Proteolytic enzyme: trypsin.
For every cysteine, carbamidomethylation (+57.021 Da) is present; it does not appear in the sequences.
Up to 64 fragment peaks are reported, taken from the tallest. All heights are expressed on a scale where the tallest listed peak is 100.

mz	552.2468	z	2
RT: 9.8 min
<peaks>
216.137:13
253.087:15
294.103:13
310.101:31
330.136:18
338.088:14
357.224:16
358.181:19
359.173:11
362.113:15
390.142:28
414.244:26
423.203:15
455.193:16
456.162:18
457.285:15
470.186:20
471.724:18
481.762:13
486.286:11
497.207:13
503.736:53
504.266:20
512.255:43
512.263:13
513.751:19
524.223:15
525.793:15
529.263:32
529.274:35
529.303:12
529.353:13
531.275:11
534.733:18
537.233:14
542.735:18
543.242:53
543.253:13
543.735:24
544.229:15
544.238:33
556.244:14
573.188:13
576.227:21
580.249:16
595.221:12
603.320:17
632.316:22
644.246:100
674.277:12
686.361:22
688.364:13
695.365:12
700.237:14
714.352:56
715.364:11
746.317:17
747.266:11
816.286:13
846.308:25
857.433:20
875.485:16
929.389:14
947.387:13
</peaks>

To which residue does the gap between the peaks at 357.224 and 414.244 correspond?
The two peaks differ by 57.020; this matches glycine (G), residue mass 57.021.

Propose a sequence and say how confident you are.
RSIGDGQY[+79.9663]K
Match confidence: 0.98

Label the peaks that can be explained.
390.142 [y2], 747.266 [y6], 947.387 [y8], 357.224 [b3], 414.244 [b4], 529.274 [b5], 714.352 [b7], 470.186 [b8-H2O++], 686.361 [a7], 543.242 [p-H2O++], 543.735 [p-NH3++]

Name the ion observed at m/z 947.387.
The peak at m/z 947.387 is y8: the last 8 residues (SIGDGQYK), charge 1+.